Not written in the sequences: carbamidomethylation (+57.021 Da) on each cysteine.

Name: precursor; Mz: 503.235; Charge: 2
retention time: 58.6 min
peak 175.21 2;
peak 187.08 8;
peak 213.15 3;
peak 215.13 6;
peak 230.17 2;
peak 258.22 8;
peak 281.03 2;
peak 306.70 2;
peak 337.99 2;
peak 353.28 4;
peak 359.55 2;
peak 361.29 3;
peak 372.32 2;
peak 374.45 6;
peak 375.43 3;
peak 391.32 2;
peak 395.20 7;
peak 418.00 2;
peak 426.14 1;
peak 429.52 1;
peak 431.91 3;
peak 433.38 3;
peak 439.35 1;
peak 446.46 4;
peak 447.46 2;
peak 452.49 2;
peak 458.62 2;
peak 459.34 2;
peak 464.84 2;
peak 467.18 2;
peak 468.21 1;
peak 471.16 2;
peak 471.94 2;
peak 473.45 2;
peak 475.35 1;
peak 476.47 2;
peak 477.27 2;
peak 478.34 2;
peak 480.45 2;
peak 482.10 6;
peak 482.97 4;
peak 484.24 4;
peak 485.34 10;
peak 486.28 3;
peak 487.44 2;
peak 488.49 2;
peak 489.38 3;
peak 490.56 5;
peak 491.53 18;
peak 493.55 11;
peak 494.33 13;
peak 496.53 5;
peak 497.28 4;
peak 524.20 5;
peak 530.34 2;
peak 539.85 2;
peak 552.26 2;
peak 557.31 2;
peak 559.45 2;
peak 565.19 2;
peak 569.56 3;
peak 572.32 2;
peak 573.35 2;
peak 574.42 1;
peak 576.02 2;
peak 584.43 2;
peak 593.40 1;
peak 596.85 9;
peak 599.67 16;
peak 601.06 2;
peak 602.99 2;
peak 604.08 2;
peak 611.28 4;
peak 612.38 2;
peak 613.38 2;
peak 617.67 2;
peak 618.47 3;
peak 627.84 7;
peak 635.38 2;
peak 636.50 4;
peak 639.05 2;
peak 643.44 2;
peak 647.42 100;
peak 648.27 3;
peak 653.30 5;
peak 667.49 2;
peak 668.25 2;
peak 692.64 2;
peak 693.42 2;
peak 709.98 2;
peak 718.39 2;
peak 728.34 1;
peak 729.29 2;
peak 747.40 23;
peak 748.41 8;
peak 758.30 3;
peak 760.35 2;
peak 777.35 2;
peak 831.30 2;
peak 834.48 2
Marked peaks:
| m/z | ion |
|---|---|
| 395.20 | y(3) |
| 524.20 | y(4) |
| 653.30 | y(5) |
| 353.28 | b(3) |
| 611.28 | b(5) |
| 668.25 | b(6) |
| 494.33 | precursor-18^2 |
| 612.38 | b(5) isotope |
Potential peptides:
1. (-17.03)-QLQEEGYR, strong
Mods: cyclisation to pyroglutamate on the N-terminus
Chemical formula: C43H64N12O16
Calculated mass: 1004.4563 Da
Matched intensity: 10%
Cleavages seen: 4 of 7
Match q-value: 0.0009
Measured neutral mass: 1004.455 Da
Order not fixed by the main ion series: Q1-Q3, Y7-R8

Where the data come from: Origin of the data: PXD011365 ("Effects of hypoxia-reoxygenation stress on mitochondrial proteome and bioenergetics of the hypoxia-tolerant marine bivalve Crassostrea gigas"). Taxon: Magallana gigas. Conditions of this sample: material: gill mitochondria; extract: phosphoprotein-enriched mitochondrial proteins. The proteins underwent trypsin digestion. The fragmentation method was CID. Fragment tolerance: 0.5 m/z.